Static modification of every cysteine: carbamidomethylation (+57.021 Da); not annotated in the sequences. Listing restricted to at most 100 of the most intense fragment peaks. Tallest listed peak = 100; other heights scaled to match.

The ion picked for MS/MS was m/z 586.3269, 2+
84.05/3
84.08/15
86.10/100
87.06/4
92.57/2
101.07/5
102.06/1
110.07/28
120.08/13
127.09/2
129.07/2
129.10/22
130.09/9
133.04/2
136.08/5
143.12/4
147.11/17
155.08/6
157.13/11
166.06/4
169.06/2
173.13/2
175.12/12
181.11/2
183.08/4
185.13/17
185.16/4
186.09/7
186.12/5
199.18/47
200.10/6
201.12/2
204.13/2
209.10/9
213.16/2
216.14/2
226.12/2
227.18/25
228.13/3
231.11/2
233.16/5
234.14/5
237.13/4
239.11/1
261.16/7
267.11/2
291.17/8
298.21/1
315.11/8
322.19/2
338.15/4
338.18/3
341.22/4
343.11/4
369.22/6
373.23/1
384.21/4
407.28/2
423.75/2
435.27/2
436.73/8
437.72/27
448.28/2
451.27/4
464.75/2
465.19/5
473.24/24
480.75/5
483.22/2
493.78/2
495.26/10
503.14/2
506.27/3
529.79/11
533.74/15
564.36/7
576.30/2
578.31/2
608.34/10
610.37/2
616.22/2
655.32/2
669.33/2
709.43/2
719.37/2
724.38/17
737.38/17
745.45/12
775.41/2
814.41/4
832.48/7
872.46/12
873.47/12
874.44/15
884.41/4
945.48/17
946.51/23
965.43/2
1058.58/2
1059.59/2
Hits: {"LLAHEIGFGSK": "almost certain, 99%"}
Chemical formula: C54H86N14O15 | Precursor mass error: -0.4 ppm | Intensity explained: 61% | Bond coverage: 9 of 10 | Source protein: Parkinson disease protein 7 (PARK7, Q99497) | Organism: Homo sapiens | Measured neutral mass: 1170.639 Da | Residues whose order the peaks leave open: G7-F8
Annotation: 84.05: imm. E-H2O | 84.08: imm. K-NH3 | 86.10: imm. L/I | 102.06: imm. E | 110.07: imm. H | 120.08: imm. F | 129.10: y1-H2O+ | 130.09: y1-NH3+ | 147.11: y1+ | 157.13: int LA-CO | 181.11: int AH-CO | 185.13: int LA | 199.18: a2+ | 209.10: int AH | 216.14: y2-H2O+ | 227.18: b2+ | 234.14: y2+ | 239.11: int HE-CO | 267.11: int HE | 291.17: y3+ | 298.21: b3+ | 322.19: int LAH | 338.15: int AHE | 407.28: a4+ | 435.27: b4+ | 437.72: y8++ | 473.24: y9++ | 495.26: y5+ | 529.79: y10++ | 608.34: y6+ | 719.37: y7-H2O+ | 737.38: y7+ | 874.44: y8+ | 945.48: y9+

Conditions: organism=Homo sapiens. Sample details: run type: fraction series; strain: Hep3B; material: cells; health: hepatocellular carcinoma; method: Q Exactive, data-dependent LC-MS/MS; fraction: fraction 11. Fragmentation was done with HCD.